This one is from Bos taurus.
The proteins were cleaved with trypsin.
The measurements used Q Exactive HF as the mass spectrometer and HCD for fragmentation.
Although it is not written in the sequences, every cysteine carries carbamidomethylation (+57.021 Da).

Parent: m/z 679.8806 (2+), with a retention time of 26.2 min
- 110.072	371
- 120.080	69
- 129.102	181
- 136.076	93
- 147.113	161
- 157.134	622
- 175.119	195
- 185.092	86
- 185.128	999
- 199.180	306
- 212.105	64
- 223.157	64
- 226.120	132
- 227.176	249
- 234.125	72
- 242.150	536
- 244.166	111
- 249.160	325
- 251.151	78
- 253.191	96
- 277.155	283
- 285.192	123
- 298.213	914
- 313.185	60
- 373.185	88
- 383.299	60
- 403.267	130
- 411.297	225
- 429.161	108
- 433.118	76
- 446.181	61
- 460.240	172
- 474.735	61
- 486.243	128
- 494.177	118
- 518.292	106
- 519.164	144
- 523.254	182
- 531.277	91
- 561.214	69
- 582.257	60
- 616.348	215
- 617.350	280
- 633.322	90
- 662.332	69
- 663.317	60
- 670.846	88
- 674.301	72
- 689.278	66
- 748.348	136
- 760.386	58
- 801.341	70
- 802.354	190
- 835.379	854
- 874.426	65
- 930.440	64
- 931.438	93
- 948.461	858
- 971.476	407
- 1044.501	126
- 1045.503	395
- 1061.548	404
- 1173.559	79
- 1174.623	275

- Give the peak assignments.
  y1-18	129.102
y1	147.113
a2	157.134
b2	185.128
int. IL-28	199.180
int. IL	227.176
b3	298.213
a4	383.299
y3	403.267
b4	411.297
int. SDDD	433.118
y8^2	474.735
y4	518.292
y9^2	531.277
y5	633.322
y6	748.348
y7	835.379
y8-17	931.438
y8	948.461
y9	1061.548
y10	1174.623

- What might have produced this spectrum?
  1) AILLISDDDKQK | near certain
Probably mixed in: YLIPNATQPESK (2+), giving b2 277.155, y4 460.240, y7 760.386, y8 874.426, y9 971.476